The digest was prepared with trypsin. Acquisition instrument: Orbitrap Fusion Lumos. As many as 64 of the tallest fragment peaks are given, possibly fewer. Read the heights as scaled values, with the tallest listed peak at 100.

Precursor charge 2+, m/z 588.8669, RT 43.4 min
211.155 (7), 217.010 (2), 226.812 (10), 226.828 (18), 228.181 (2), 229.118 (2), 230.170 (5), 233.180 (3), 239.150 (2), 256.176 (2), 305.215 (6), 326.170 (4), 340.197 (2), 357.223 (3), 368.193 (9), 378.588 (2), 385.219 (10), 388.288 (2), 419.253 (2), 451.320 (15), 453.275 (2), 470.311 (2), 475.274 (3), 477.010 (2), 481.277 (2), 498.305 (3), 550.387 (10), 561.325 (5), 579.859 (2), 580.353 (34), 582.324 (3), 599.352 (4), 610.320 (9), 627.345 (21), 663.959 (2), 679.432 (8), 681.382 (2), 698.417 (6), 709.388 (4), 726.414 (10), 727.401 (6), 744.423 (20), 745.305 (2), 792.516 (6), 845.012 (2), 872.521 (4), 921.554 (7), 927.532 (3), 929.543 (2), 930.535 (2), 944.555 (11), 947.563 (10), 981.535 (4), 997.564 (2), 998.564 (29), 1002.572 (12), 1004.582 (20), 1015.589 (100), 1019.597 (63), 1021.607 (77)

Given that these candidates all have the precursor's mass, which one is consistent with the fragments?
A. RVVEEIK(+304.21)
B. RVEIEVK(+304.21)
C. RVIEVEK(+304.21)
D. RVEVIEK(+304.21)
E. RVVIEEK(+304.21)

Select B (RVEIEVK(+304.21)). Matched b and y ion counts: 4 for A, 10 for B, 7 for C, 7 for D and 5 for E.

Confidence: 0.98
Fragment assignments: a2 (228.181), b2-NH3 (239.150), b2 (256.176), whole tag (305.215), a3 (357.223), b3-NH3 (368.193), b3 (385.219), y1 (451.320), a4 (470.311), b4-NH3 (481.277), b4 (498.305), y2 (550.387), p-H2O++ (579.859), p-NH3++ (580.353), a5 (599.352), b5-NH3 (610.320), b5 (627.345), y3 (679.432), a6 (698.417), b6-NH3 (709.388), b6 (726.414), y4 (792.516), y5 (921.554)